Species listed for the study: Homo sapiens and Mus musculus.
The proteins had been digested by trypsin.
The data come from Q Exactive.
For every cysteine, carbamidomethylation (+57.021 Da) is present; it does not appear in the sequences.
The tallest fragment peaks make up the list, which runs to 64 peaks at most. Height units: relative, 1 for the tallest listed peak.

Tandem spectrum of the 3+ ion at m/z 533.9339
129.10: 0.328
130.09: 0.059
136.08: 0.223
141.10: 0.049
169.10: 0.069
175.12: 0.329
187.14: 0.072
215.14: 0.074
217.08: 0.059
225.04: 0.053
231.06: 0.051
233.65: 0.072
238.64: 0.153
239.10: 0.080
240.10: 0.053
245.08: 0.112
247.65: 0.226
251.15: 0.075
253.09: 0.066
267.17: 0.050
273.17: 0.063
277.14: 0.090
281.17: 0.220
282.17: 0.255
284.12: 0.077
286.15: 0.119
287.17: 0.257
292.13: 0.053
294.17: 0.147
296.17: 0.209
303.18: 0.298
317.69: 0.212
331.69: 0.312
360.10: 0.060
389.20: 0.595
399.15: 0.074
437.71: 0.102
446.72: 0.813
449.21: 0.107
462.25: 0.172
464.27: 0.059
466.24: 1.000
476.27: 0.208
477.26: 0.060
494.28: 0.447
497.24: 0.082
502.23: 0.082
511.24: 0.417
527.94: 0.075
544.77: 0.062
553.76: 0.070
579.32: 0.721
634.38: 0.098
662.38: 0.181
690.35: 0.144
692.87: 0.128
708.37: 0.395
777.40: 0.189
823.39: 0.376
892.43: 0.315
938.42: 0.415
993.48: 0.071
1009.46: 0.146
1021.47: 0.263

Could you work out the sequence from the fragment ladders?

The precursor's neutral mass is 1598.780 Da, given m/z 533.9339 and charge 3+.

With water plus a proton (19.018) as the starting point, the y ladder from the C-terminus reads:
y1 175.12: +156.10 = R
y2 303.18: +128.06 = Q
y3 466.24: +163.06 = Y
y4 579.32: +113.08 = L/I
y5 708.37: +129.05 = E
y6 823.39: +115.02 = D
y7 938.42: +115.03 = D
y8 1009.46: +71.04 = A
Whole peptide (MH+) minus the last y ion: 590.33 = residues left unassigned

b ladder, read from the N-terminal end, beginning with a proton (1.007):
b2 294.17: +293.16 = a gap that may be H + R (this step gives no order)
b4 494.28: +200.11 = a gap that may be L/I + S, or T + V (this step gives no order)
b6 662.38: +168.10 = a gap that may be A + P (this step gives no order)
b7 777.40: +115.02 = D
b8 892.43: +115.03 = D
b9 1021.47: +129.04 = E

The complement of y 1009.46 lies 97.05 from b 494.28: P

From these steps alone: [293.16 Da][200.11 Da]PADDELYQR. Read L as L or I.

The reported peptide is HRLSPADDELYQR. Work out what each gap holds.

293.16 Da is HR, whose residues add up to 293.160.
200.11 Da is LS, whose residues add up to 200.116.
The whole peptide comes to 1598.780 Da, against 1598.780 measured.

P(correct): 99%
Fragment ions: immonium Y (136.08) | internal-PA-CO (141.10) | internal-PA (169.10) | y1 (175.12) | internal-DE-CO (217.08) | internal-DD (231.06) | b4-H2O++ (238.64) | internal-DE (245.08) | b4++ (247.65) | b2-NH3 (277.14) | internal-PAD (284.12) | y2-NH3 (286.15) | b5-H2O++ (287.17) | internal-YQ (292.13) | b2 (294.17) | b5++ (296.17) | y2 (303.18) | b6++ (331.69) | internal-DDE (360.10) | b7++ (389.20) | internal-PADD (399.15) | b8-H2O++ (437.71) | b8++ (446.72) | y3-NH3 (449.21) | y3 (466.24) | b4-H2O (476.27) | b4 (494.28) | b9-H2O++ (502.23) | b9++ (511.24) | precursor-H2O+++ (527.94) | y9++ (553.76) | y4 (579.32) | a6 (634.38) | b6 (662.38) | y5-H2O (690.35) | y5 (708.37) | b7 (777.40) | y6 (823.39) | b8 (892.43) | y7 (938.42) | a9 (993.48) | y8 (1009.46) | b9 (1021.47)